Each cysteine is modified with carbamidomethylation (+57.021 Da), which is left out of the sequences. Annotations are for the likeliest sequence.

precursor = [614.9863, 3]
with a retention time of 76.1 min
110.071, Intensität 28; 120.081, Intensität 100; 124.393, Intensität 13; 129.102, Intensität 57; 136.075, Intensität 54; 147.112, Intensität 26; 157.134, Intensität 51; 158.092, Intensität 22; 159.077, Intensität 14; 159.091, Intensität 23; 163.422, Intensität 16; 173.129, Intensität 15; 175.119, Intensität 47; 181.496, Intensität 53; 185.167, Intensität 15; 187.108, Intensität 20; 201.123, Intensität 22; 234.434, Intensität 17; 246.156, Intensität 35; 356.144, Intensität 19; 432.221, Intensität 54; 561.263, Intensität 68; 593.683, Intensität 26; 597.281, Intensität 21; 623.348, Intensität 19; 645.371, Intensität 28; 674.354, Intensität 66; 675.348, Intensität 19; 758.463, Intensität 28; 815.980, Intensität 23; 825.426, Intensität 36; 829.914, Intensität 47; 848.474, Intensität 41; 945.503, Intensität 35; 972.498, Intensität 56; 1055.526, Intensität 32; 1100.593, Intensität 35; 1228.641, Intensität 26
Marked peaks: {"175.119": "y1", "623.348": "y5", "825.426": "y7", "972.498": "y8", "1100.593": "y9", "1228.641": "y10", "829.914": "y14^2", "158.092": "y1-NH3", "157.134": "a2", "120.081": "F immonium", "136.075": "Y immonium"}
Sequence: AITAEEQKFMAYATLR, 0.90
Formula: C82H131N21O25S; Theoretical neutral mass: 1841.9346 Da; Share of listed intensity explained: 38%; Bond coverage: 7 of 15; Order not shown by the fragments: A1-I2, T3-E6, M10-A11, Y12-L15

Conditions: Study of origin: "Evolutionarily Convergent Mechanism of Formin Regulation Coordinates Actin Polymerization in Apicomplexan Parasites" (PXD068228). Organism of origin: Toxoplasma gondii ME49. The sample: strain: ME49; extract: in-gel tryptic digest. Enzymatic digestion was performed using trypsin. MS used: Orbitrap Eclipse.